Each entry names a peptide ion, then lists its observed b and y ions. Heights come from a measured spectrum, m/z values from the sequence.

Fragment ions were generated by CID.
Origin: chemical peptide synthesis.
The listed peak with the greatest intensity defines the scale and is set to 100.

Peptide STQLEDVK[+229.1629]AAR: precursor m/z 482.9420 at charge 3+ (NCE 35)
175.12/6.0 y(1)+
189.09/6.0 b(2)+
246.16/3.0 y(2)+
317.15/8.0 b(3)+
337.73/8.0 y(4)++
387.26/9.0 y(5)++
430.23/8.0 b(4)+
444.78/19.0 y(6)++
509.30/50.0 y(7)++
559.27/3.0 b(5)+
565.82/88.0 b(8)++
601.33/7.0 b(9)++
629.87/100.0 y(9)++
636.85/8.0 b(10)++
674.30/4.0 b(6)+
773.37/1.0 b(7)+

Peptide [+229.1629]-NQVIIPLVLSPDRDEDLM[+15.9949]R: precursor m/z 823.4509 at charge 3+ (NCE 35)
435.24/16.7 y(3)+
571.34/5.6 b(3)+
679.31/5.6 y(5)+
684.42/5.6 b(4)+
797.51/16.7 b(5)+
895.52/27.8 b(14)++
960.04/11.1 b(15)++
1017.56/100.0 b(16)++
1147.62/11.1 b(18)++

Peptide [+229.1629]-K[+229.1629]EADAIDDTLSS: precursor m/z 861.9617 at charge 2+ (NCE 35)
543.83/9.0 b(6)++
587.43/4.0 b(1)+
601.35/61.0 b(7)++
658.86/100.0 b(8)++
709.38/82.0 b(9)++
716.47/7.0 b(2)+
765.92/70.0 b(10)++
787.51/7.0 b(3)+
809.44/64.0 b(11)++
821.39/4.0 y(8)+
902.53/30.0 b(4)+
973.57/6.0 b(5)+
1086.66/9.0 b(6)+
1201.68/4.0 b(7)+
1316.71/3.0 b(8)+
1417.76/2.0 b(9)+
1530.84/1.0 b(10)+